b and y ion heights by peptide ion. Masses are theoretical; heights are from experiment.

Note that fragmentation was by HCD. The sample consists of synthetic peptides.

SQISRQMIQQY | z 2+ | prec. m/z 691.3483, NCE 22
m=182.081 h=14 (y1)
m=216.098 h=25 (b2)
m=310.140 h=39 (y2)
m=329.182 h=9 (b3)
m=416.211 h=5 (b7^2+)
m=416.214 h=5 (b4)
m=438.198 h=23 (y3)
m=472.753 h=5 (b8^2+)
m=536.782 h=22 (b9^2+)
m=551.282 h=7 (y4)
m=572.315 h=5 (b5)
m=583.803 h=4 (y9^2+)
m=600.811 h=46 (b10^2+)
m=682.323 h=16 (y5)
m=700.374 h=6 (b6)
m=831.414 h=31 (b7)
m=944.498 h=100 (b8)
m=966.483 h=4 (y7)
m=1053.515 h=21 (y8)
m=1072.557 h=78 (b9)
m=1166.599 h=16 (y9)
m=1200.615 h=5 (b10)

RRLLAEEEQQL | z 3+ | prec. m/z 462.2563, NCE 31
m=132.102 h=16 (y1)
m=260.160 h=2 (y2)
m=305.711 h=5 (b5^2+)
m=370.232 h=23 (b6^2+)
m=434.754 h=49 (b7^2+)
m=499.275 h=100 (b8^2+)
m=563.304 h=61 (b9^2+)
m=627.333 h=19 (b10^2+)
m=739.457 h=1 (b6)
m=868.500 h=2 (b7)
m=997.543 h=3 (b8)
m=1125.601 h=1 (b9)

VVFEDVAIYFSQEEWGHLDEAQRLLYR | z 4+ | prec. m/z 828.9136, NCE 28
m=159.090 h=3 (immonium W)
m=175.119 h=6 (y1)
m=199.144 h=100 (b2)
m=338.182 h=2 (y2)
m=346.213 h=19 (b3)
m=451.266 h=1 (y3)
m=460.277 h=5 (y7^2+)
m=475.255 h=8 (b4)
m=490.932 h=1 (y12^3+)
m=524.799 h=16 (y8^2+)
m=552.958 h=2 (y13^3+)
m=564.350 h=1 (y4)
m=582.312 h=5 (y9^2+)
m=590.282 h=27 (b5)
m=638.854 h=6 (y10^2+)
m=638.987 h=2 (y15^3+)
m=681.673 h=4 (y16^3+)
m=689.350 h=11 (b6)
m=707.383 h=9 (y11^2+)
m=710.684 h=22 (y17^3+)
m=735.894 h=30 (y12^2+)
m=759.706 h=33 (y18^3+)
m=760.388 h=41 (b7)
m=814.061 h=66 (y19^3+)
m=828.934 h=48 (y13^2+)
m=851.756 h=31 (y20^3+)
m=873.472 h=5 (b8)
m=875.435 h=32 (y21^3+)
m=893.455 h=23 (y14^2+)
m=908.457 h=8 (y22^3+)
m=919.547 h=1 (y7)
m=946.800 h=10 (y23^3+)
m=957.977 h=28 (y15^2+)
m=989.814 h=8 (y24^3+)
m=1022.006 h=20 (y16^2+)
m=1036.535 h=3 (b9)
m=1038.837 h=17 (y25^3+)
m=1048.590 h=5 (y8)
m=1065.522 h=73 (y17^2+)
m=1071.859 h=1 (y26^3+)
m=1139.056 h=65 (y18^2+)
m=1220.588 h=94 (y19^2+)
m=1277.130 h=30 (y20^2+)
m=1312.648 h=26 (y21^2+)
m=1362.182 h=2 (y22^2+)
m=1419.696 h=5 (y23^2+)
m=1484.217 h=1 (y24^2+)

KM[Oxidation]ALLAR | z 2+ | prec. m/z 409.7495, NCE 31
m=175.119 h=22 (y1)
m=246.156 h=18 (y2)
m=276.138 h=3 (b2)
m=345.702 h=1 (y6^2+)
m=347.175 h=1 (b3)
m=359.240 h=14 (y3)
m=460.259 h=1 (b4)
m=472.324 h=18 (y4)
m=543.361 h=100 (y5)
m=573.343 h=1 (b5)
m=644.380 h=1 (b6)
m=690.397 h=34 (y6)

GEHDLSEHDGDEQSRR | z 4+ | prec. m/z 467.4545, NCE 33
m=175.119 h=14 (y1)
m=187.071 h=9 (b2)
m=273.659 h=16 (y4^2+)
m=324.130 h=10 (b3)
m=338.180 h=54 (y5^2+)
m=367.167 h=59 (y9^3+)
m=424.204 h=79 (y7^2+)
m=439.157 h=8 (b4)
m=439.192 h=14 (y11^3+)
m=453.191 h=12 (b8^2+)
m=476.887 h=15 (y12^3+)
m=481.718 h=100 (y8^2+)
m=510.704 h=6 (b9^2+)
m=515.229 h=22 (y13^3+)
m=550.247 h=46 (y9^2+)
m=552.241 h=9 (b5)
m=560.916 h=40 (y14^3+)
m=596.729 h=10 (b11^2+)
m=614.769 h=11 (y10^2+)
m=639.273 h=7 (b6)
m=658.285 h=41 (y11^2+)
m=714.827 h=15 (y12^2+)
m=768.316 h=9 (b7)
m=772.340 h=14 (y13^2+)

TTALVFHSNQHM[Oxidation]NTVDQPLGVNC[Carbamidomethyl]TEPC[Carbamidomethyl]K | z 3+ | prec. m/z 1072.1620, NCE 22
m=387.224 h=7 (b4)
m=404.196 h=67 (y3)
m=486.292 h=6 (b5)
m=637.797 h=9 (y11^2+)
m=692.327 h=7 (b12^2+)
m=701.826 h=4 (y12^2+)
m=749.349 h=9 (b13^2+)
m=770.420 h=7 (b7)
m=799.873 h=8 (b14^2+)
m=849.407 h=32 (b15^2+)
m=906.920 h=93 (b16^2+)
m=908.360 h=26 (y7)
m=970.950 h=100 (b17^2+)
m=1007.428 h=6 (y8)
m=1058.466 h=14 (y18^2+)
m=1064.450 h=36 (y9)
m=1076.018 h=29 (b19^2+)
m=1154.063 h=19 (b21^2+)
m=1211.084 h=5 (b22^2+)
m=1223.033 h=7 (y21^2+)
m=1274.587 h=57 (y11)
m=1291.563 h=8 (y22^2+)
m=1365.097 h=15 (y23^2+)
m=1402.645 h=21 (y12)
m=1406.145 h=25 (b25^2+)
m=1517.672 h=22 (y13)

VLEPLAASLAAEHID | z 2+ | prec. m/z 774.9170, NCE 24
m=134.045 h=1 (y1)
m=213.160 h=42 (b2)
m=247.129 h=2 (y2)
m=342.202 h=24 (b3)
m=384.188 h=5 (y3)
m=439.255 h=2 (b4)
m=513.230 h=3 (y4)
m=552.339 h=3 (b5)
m=584.267 h=11 (y5)
m=604.320 h=100 (y12^2+)
m=623.376 h=11 (b6)
m=651.856 h=2 (b13^2+)
m=655.305 h=12 (y6)
m=668.841 h=23 (y13^2+)
m=694.413 h=7 (b7)
m=708.398 h=3 (b14^2+)
m=725.383 h=2 (y14^2+)
m=768.389 h=7 (y7)
m=781.445 h=2 (b8)
m=855.421 h=18 (y8)
m=894.529 h=1 (b9)
m=926.458 h=21 (y9)
m=965.567 h=2 (b10)
m=997.495 h=18 (y10)
m=1110.579 h=4 (y11)
m=1207.632 h=51 (y12)
m=1336.674 h=11 (y13)

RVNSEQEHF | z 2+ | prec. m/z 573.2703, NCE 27
m=166.086 h=1 (y1)
m=303.145 h=33 (y2)
m=357.680 h=2 (b6^2+)
m=370.220 h=2 (b3)
m=432.188 h=5 (y3)
m=490.731 h=100 (b8^2+)
m=560.246 h=3 (y4)
m=586.294 h=11 (b5)
m=714.353 h=15 (b6)
m=843.396 h=83 (b7)
m=890.364 h=2 (y7)
m=980.454 h=3 (b8)
m=989.432 h=1 (y8)

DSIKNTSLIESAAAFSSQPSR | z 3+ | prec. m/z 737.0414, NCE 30
m=175.119 h=42 (y1)
m=244.135 h=9 (y4^2+)
m=359.204 h=51 (y3)
m=486.772 h=36 (b9^2+)
m=487.262 h=21 (y4)
m=551.293 h=36 (b10^2+)
m=574.294 h=37 (y5)
m=594.809 h=15 (b11^2+)
m=630.328 h=15 (b12^2+)
m=661.326 h=67 (y6)
m=665.846 h=12 (b13^2+)
m=701.365 h=12 (b14^2+)
m=732.378 h=11 (y14^2+)
m=808.395 h=100 (y7)
m=859.452 h=54 (b8)
m=879.432 h=71 (y8)
m=950.469 h=68 (y9)
m=972.536 h=24 (b9)
m=1108.538 h=14 (y11)

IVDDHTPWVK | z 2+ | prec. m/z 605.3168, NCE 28
m=147.113 h=100 (y1)
m=213.160 h=49 (b2)
m=499.241 h=54 (y8^2+)
m=529.313 h=51 (y4)
m=548.775 h=39 (y9^2+)
m=681.320 h=31 (b6)
m=882.447 h=22 (y7)
m=964.452 h=26 (b8)